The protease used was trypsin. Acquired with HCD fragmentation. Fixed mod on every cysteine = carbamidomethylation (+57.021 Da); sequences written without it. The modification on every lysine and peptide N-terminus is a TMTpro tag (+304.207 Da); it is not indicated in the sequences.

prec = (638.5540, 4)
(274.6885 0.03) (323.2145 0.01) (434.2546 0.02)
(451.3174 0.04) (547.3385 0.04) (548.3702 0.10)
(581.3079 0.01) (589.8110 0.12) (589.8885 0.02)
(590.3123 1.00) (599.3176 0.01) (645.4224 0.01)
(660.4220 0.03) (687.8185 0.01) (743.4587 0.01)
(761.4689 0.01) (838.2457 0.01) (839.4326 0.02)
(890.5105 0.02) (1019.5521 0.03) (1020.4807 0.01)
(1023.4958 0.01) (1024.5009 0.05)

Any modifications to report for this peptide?
Yes. Present: phosphorylation on S8 and oxidation on M14.

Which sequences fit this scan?
EIITEEPS[+79.9663]EEEADM[+15.9949]PK [99%]

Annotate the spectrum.
548.3702 (y2), 547.3385 (b2), 451.3174 (y1), 660.4220 (b3), 274.6885 (y2(2+)), 1019.5521 (b6), 434.2546 (b1), 890.5105 (b5), 761.4689 (b4), 743.4587 (b4-18)

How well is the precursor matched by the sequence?
Using the theoretical m/z of 638.5559, one obtains an error of -3.0 ppm.

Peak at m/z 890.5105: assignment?
m/z 890.5105, ion b5, the first 5 residues (EIITE), charge 1+.